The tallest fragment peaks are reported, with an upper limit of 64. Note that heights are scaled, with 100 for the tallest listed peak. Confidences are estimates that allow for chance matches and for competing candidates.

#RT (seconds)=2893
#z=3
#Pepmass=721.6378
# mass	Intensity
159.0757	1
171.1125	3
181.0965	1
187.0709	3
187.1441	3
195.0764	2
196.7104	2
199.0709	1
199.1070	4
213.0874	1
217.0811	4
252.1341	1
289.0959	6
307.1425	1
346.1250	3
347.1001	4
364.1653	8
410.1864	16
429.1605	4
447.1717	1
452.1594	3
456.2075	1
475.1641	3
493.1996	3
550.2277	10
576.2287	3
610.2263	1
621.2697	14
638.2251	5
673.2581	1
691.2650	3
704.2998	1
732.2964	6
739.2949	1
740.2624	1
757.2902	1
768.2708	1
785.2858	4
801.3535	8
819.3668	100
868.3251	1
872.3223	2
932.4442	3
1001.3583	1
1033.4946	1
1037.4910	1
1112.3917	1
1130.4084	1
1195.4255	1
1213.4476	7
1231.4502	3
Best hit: GEC[Carbamidomethyl]QYFSEETIPTAGEGC[Carbamidomethyl]K
Certainty: 0.99
Modifications: carbamidomethylation on C3 and carbamidomethylation on C18
Molecular formula: C90H135N23O35S2
Precursor error: -0.8 ppm
Intensity explained: 87%
Cleavages seen: 15 of 18
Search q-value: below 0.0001
Protein's organism: Sordaria macrospora
Neutral mass: 2161.892 Da
Residues whose order the peaks leave open: G1-E2, P12-T13, C18-K19
Fragment ions: 307.1425 y_2 +C[Carbamidomethyl]K; 364.1653 y_3 +G; 493.1996 y_4 +E; 550.2277 y_5 +G; 621.2697 y_6 +A; 819.3668 y_8 +PT; 410.1864 y_8++; 932.4442 y_9 +I; 1033.4946 y_10 +T; 187.0709 b_2 +GE; 347.1001 b_3 +C[Carbamidomethyl]; 475.1641 b_4 +Q; 638.2251 b_5 +Y; 785.2858 b_6 +F; 872.3223 b_7 +S; 1001.3583 b_8 +E; 1130.4084 b_9 +E; 1231.4502 b_10 +T; 704.2998 y_7-H2O; 801.3535 y_8-H2O; 768.2708 b_6-NH3; 1112.3917 b_9-H2O; 1213.4476 b_10-H2O; 159.0757 a_2; 610.2263 a_5; 757.2902 a_6; 171.1125 PT-CO internal; 181.0965 PT-H2O internal; 199.0709 SE-H2O internal; 199.1070 PT internal; 217.0811 SE internal; 289.0959 C[Carbamidomethyl]Q internal; 346.1250 SEE internal; 447.1717 SEET internal; 452.1594 C[Carbamidomethyl]QY internal; 456.2075 PTAGE internal

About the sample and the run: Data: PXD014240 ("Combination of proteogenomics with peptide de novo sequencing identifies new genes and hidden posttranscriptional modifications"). The biological material was derived from Sordaria macrospora. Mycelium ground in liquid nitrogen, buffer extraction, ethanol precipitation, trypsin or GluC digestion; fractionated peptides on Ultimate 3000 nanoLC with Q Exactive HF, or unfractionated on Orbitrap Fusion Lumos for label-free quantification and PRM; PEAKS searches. Conditions of this sample: strain: R19027 (wild type); genotype: wild type; genome: PRJNA391581; material: mycelium; time: 7 days; medium: BMM liquid medium; method: trypsin digestion, pH 8. Enzyme: trypsin.